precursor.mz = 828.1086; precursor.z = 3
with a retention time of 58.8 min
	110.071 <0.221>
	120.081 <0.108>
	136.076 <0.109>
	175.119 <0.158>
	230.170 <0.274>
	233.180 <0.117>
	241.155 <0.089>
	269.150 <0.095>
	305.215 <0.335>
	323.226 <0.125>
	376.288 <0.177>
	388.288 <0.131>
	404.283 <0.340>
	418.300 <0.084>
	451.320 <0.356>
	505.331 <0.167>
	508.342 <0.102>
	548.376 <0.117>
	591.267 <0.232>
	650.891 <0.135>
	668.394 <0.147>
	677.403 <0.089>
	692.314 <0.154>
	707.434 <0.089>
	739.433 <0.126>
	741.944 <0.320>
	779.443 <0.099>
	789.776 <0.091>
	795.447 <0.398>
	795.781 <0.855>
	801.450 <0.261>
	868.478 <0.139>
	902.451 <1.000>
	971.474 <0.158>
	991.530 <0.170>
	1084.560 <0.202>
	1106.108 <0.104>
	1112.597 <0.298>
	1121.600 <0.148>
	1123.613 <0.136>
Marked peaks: y8 at 902.451, p-H3PO4+++ isotope at 795.781, p-H3PO4+++ at 795.447, b1 at 404.283, intact tag at 305.215, b8-H3PO4++ at 741.944, y5 at 591.267, y10-H3PO4 at 1084.560, a1 at 376.288, b2 at 505.331, y9-H3PO4 at 971.474, y1 at 175.119, y6 at 692.314, b3 at 668.394, b5 at 868.478, b6++ at 650.891, b4 at 739.433, imm Y at 136.076, b7++ at 707.434
Proposed peptide: [TMTpro]-VTYAEK[TMTpro]LS[Phospho]PLTGQAC[Carbamidomethyl]R
Estimated confidence: secure
Next best: none close
PTMs: a TMTpro tag on the N-terminus, a TMTpro tag on K6, phosphorylation on S8 and carbamidomethylation on C15; Theoretical neutral mass: 2481.2948 Da; Precursor error: +3.7 ppm; Bond coverage: 11 of 15; From protein: A-kinase anchor protein 11 (AKAP11, Q9UKA4); Position in protein: 1573-1588; Order taken from the database: P9-L10, G12-C15

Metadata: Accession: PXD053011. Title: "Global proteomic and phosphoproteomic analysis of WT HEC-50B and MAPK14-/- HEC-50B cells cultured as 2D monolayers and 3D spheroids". The sample comes from Homo sapiens. The study asks how 3D spheroid culture, which mimics malignant peritoneal effusion, changes the proteome and phosphoproteome of high grade endometrial carcinoma cells, and whether the kinase MAPK14 (p38a) is needed for these changes. Wild type and MAPK14 knockout HEC-50B cells were grown as 2D monolayers or 3D spheroids for 12 days in biological triplicate, then TMTpro 16plex labelled and pooled. These runs are the phosphopeptide-enriched fractions of the pooled plex. CSK lysis, reduction/alkylation, LysC/trypsin digestion, TMTpro 16plex labelling, pooling, high pH reversed-phase fractionation, Fe-NTA phosphopeptide enrichment; nanoLC on Aurora C18, 100 min gradient, Orbitrap Exploris 480 turboTMTpro, HCD. Sample details: strain: HEC-50B; material: cells; time: 12 days culture; extract: phosphopeptides (Fe-NTA enrichment); mixed conditions: wild type and MAPK14 knockout, 2D monolayer and 3D spheroid; fraction: 3. Proteins were subjected to digestion with trypsin. Acquisition details: instrument Orbitrap Exploris 480, fragmentation HCD.